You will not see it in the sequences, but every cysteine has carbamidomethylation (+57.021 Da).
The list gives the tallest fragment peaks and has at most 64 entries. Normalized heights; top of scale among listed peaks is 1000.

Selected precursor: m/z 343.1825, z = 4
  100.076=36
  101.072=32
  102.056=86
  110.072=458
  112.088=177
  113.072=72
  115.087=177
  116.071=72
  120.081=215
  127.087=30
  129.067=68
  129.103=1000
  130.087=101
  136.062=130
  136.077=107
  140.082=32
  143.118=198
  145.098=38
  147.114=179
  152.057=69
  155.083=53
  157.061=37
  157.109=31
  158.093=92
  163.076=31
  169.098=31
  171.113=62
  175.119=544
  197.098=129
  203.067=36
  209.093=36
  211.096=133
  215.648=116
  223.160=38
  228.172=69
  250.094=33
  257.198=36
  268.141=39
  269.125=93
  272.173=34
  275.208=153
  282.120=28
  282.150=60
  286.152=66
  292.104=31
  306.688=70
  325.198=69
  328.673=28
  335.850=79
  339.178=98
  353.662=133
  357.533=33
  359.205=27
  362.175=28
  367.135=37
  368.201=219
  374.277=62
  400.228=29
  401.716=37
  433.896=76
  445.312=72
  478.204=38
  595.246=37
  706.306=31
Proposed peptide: KGDHGLDSDAVKK
Chance of being right: 90%
Modifications: none
Precursor error: +0.8 ppm
Protein: TUG ubiquitin-like domain-containing protein (NCU03303, Q7SEP0)
Measured neutral mass: 1368.701 Da
What each peak is:
  100.076=36 (unassigned)
  101.072=32 (unassigned)
  102.056=86 (unassigned)
  110.072=458 (H immonium)
  112.088=177 (unassigned)
  113.072=72 (unassigned)
  115.087=177 (unassigned)
  116.071=72 (unassigned)
  120.081=215 (unassigned)
  127.087=30 (unassigned)
  129.067=68 (unassigned)
  129.103=1000 (y1-H2O)
  130.087=101 (y1-NH3)
  136.062=130 (unassigned)
  136.077=107 (unassigned)
  140.082=32 (unassigned)
  143.118=198 (unassigned)
  145.098=38 (unassigned)
  147.114=179 (y1)
  152.057=69 (unassigned)
  155.083=53 (unassigned)
  157.061=37 (unassigned)
  157.109=31 (unassigned)
  158.093=92 (unassigned)
  163.076=31 (unassigned)
  169.098=31 (b2-NH3)
  171.113=62 (unassigned)
  175.119=544 (unassigned)
  197.098=129 (unassigned)
  203.067=36 (unassigned)
  209.093=36 (unassigned)
  211.096=133 (b4-NH3 2+)
  215.648=116 (unassigned)
  223.160=38 (y4 2+)
  228.172=69 (unassigned)
  250.094=33 (unassigned)
  257.198=36 (y2-H2O)
  268.141=39 (unassigned)
  269.125=93 (unassigned)
  272.173=34 (unassigned)
  275.208=153 (y2)
  282.120=28 (unassigned)
  282.150=60 (unassigned)
  286.152=66 (unassigned)
  292.104=31 (unassigned)
  306.688=70 (unassigned)
  325.198=69 (unassigned)
  328.673=28 (unassigned)
  335.850=79 (unassigned)
  339.178=98 (unassigned)
  353.662=133 (b7-NH3 2+)
  357.533=33 (unassigned)
  359.205=27 (unassigned)
  362.175=28 (b7 2+)
  367.135=37 (int. GDHG)
  368.201=219 (unassigned)
  374.277=62 (y3)
  400.228=29 (unassigned)
  401.716=37 (unassigned)
  433.896=76 (unassigned)
  445.312=72 (y4)
  478.204=38 (b5-NH3)
  595.246=37 (unassigned)
  706.306=31 (unassigned)

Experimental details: The sample comes from Neurospora crassa. Sample details: strain: FGSC 2489; genotype: wild type; medium: Vogel's salts, pre-grown on 2% sucrose; treatment: cellobiose; dose: 0.5%; time: 2 minute. Digestion was done with trypsin. Instrument for these spectra: Q Exactive.